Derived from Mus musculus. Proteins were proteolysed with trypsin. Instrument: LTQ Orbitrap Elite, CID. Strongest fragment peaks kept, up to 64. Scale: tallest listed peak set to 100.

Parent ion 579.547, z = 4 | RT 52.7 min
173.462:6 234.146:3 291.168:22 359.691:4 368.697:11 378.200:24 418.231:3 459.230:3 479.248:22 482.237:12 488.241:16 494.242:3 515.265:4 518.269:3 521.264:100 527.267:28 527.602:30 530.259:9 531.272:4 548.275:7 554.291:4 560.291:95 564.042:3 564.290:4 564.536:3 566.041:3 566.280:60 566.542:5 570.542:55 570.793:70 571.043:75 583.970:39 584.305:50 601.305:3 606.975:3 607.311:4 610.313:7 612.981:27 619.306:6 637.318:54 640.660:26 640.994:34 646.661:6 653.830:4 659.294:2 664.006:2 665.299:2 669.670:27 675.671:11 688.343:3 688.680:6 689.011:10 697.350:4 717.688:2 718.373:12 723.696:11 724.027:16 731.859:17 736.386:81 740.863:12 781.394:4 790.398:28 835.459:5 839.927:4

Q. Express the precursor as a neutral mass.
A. 2314.159 Da, i.e. (m/z − 1.00728) × 4.

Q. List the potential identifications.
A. HSSPVGRPSVGSASSSVVASTSGSK
P(correct): 99%

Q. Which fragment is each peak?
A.
| m/z | ion |
|---|---|
| 234.15 | y2 |
| 291.17 | y3 |
| 359.69 | y8-H2O++ |
| 368.70 | y8++ |
| 378.20 | y4 |
| 418.23 | y9++ |
| 479.25 | y5 |
| 494.24 | b16+++ |
| 527.27 | b17+++ |
| 527.60 | b17+++ isotope |
| 548.28 | y6-H2O |
| 560.29 | b18+++ |
| 566.28 | y6 |
| 583.97 | b19+++ |
| 584.31 | y13++ |
| 601.31 | b13-H2O++ |
| 610.31 | b13++ |
| 612.98 | b20+++ |
| 619.31 | y7-H2O |
| 637.32 | y7 |
| 646.66 | b21+++ |
| 653.83 | b14++ |
| 675.67 | b22+++ |
| 688.34 | b15-H2O++ |
| 697.35 | b15++ |
| 718.37 | y8-H2O |
| 723.70 | b24+++ |
| 724.03 | b24+++ isotope |
| 731.86 | b16-H2O++ |
| 736.39 | y8 |
| 740.86 | b16++ |
| 781.39 | b17-H2O++ |
| 790.40 | b17++ |
| 835.46 | y9 |
| 839.93 | b18++ |